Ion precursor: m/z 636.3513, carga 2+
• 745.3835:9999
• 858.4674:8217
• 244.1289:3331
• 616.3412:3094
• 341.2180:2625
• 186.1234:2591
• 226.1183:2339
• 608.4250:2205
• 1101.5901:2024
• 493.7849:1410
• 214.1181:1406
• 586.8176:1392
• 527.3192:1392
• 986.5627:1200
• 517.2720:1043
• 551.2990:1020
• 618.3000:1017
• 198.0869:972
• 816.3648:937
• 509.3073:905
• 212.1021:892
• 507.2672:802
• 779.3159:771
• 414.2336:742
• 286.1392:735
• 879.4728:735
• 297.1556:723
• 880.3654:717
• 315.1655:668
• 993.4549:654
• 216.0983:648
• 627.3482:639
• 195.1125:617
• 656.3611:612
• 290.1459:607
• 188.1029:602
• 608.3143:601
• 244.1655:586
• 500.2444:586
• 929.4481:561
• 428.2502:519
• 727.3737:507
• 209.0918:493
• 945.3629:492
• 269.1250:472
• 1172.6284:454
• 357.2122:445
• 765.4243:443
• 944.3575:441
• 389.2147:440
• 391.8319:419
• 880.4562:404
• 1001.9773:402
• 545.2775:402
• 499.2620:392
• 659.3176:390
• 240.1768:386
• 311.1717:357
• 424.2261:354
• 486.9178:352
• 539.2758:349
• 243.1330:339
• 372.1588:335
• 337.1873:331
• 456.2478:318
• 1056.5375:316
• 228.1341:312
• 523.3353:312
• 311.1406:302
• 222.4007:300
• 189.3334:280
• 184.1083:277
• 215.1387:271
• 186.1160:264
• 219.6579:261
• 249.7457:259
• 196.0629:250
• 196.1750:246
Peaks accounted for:
290.1459 → y2
389.2147 → y3
517.2720 → y4
616.3412 → y5
745.3835 → y6
858.4674 → y7
986.5627 → y8
493.7849 → y8++
1101.5901 → y9
551.2990 → y9++
1172.6284 → y10
586.8176 → y10++
286.1392 → b3
414.2336 → b4
527.3192 → b5
656.3611 → b6
499.2620 → y4-H2O
500.2444 → y4-NH3
727.3737 → y6-H2O
509.3073 → b5-H2O
627.3482 → precursor-H2O++
215.1387 → int IE-CO
228.1341 → int VQ
243.1330 → int IE
244.1289 → int DK
315.1655 → int ADK
357.2122 → int DKI
428.2502 → int ADKI
456.2478 → int EVQV
First choice: VADKIEVQVDR, 0.99
Molecular formula: C54H94N16O19
Explained intensity: 57%
Cleavages seen: 9 of 10
Protein: Glutamine synthetase (glnA, Q8KCK4)
Protein's organism: Chlorobaculum tepidum
Cleavage: one end was not made by the enzyme

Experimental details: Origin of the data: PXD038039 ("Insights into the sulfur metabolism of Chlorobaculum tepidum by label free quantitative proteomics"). The origin of the sample is Chlorobaculum tepidum TLS. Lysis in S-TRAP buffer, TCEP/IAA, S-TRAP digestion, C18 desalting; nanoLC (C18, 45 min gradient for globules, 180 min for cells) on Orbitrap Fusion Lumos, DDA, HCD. Digest: trypsin. The method of fragmentation was HCD.